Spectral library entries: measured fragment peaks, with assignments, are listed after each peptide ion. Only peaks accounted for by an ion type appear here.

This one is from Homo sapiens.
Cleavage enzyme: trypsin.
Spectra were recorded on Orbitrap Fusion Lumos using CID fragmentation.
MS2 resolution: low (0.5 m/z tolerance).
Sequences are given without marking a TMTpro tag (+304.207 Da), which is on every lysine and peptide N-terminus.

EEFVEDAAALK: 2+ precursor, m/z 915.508
434.3 214 [b1]
451.4 732 [y1]
563.3 263 [b2]
564.4 516 [y2]
635.5 455 [y3]
706.6 269 [y4]
710.4 336 [b3]
777.6 843 [y5]
778.4 202 [y5 iso1]
809.5 412 [b4]
810.5 110 [b4 iso1]
892.6 269 [y6]
906.7 856 [prec-H2O 2+]
938.5 250 [b5]
1021.6 358 [y7]
1053.5 1000 [b6]
1054.5 292 [b6 iso1]
1120.7 202 [y8]
1124.6 376 [b7]
1125.5 141 [b7 iso1]
1195.6 552 [b8]
1196.6 186 [b8 iso1]
1266.7 625 [b9]
1379.7 510 [b10]
1380.7 165 [b10 iso1]
1396.8 218 [y10]
1397.7 127 [y10 iso1]
P(correct): 99%

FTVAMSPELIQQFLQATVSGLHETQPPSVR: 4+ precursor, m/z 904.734
555.4 165 [y5]
652.5 192 [b3]
723.5 316 [b4]
790.2 316 [y15 2+]
854.6 570 [b5]
855.6 321 [b5 iso1]
923.5 136 [b6-H2O]
941.6 739 [b6]
942.6 315 [b6 iso1]
984.3 752 [y18 2+]
1048.0 331 [y19 2+]
1050.6 158 [y9]
1112.5 1000 [y20 2+]
1167.6 134 [b8]
1168.9 584 [y21 2+]
1198.8 152 [b19 2+]
1338.5 591 [y24 2+]
P(correct): 99%

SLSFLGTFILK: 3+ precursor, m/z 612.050
451.4 707 [y1]
452.3 81 [y1 iso1]
496.9 105 [b7-H2O 2+]
505.8 84 [b7 2+]
546.4 49 [y2-H2O]
548.4 30 [y7 2+]
564.5 511 [y2]
565.5 85 [y2 iso1]
570.5 786 [b8-H2O 2+]
579.5 278 [b8 2+]
627.1 159 [b9-H2O 2+]
636.1 981 [b9 2+]
659.5 35 [y3-H2O]
677.5 162 [y3]
678.5 40 [y3 iso1]
692.6 1000 [b10 2+]
739.5 18 [b4]
852.5 26 [b5]
1010.5 25 [b7]
1157.7 18 [b8]
P(correct): 99%